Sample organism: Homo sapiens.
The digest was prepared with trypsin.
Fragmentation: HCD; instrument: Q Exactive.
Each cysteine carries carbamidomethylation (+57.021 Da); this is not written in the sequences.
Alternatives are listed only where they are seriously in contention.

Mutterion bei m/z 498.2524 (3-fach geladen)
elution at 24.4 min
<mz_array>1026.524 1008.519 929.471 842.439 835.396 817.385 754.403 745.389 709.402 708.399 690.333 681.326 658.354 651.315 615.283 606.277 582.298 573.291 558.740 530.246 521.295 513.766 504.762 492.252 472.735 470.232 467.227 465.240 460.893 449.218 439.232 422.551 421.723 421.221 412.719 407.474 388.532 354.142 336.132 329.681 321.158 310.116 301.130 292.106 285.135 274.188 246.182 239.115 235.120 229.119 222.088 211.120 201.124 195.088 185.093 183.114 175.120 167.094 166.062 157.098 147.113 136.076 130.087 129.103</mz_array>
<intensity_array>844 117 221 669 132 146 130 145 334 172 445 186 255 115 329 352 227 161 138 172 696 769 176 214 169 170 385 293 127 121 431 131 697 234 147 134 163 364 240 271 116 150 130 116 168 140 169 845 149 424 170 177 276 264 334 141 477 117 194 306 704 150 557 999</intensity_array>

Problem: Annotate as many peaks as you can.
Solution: 147.113: y1 +K | 246.182: y2 +V | 521.295: y5 +SST | 658.354: y6 +H | 329.681: y6^2 | 745.389: y7 +S | 842.439: y8 +P | 421.723: y8^2 | 929.471: y9 +S | 465.240: y9^2 | 1026.524: y10 +P | 513.766: y10^2 | 582.298: y11^2 +H | 388.532: y11^3 | 690.333: y13^2 +DT | 229.119: b2 +ID | 467.227: b4 +TH | 651.315: b6 +PS | 835.396: b8 +PS | 530.246: b10^2 +HS | 129.103: y1-H2O | 130.087: y1-NH3 | 412.719: y8-H2O^2 | 1008.519: y10-H2O | 504.762: y10-H2O^2 | 573.291: y11-H2O^2 | 681.326: y13-H2O^2 | 449.218: b4-H2O | 817.385: b8-H2O | 615.283: b12-H2O^2 | 201.124: a2 | 439.232: a4 | 492.252: parent-H2O^3 | 157.098: int PS-CO | 185.093: int PS | 211.120: int TH-CO | 235.120: int HP | 239.115: int TH | 336.132: int DTH-H2O | 354.142: int DTH

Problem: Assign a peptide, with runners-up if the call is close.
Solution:
  IDTHPSPSHSSTVK (confidence 99%)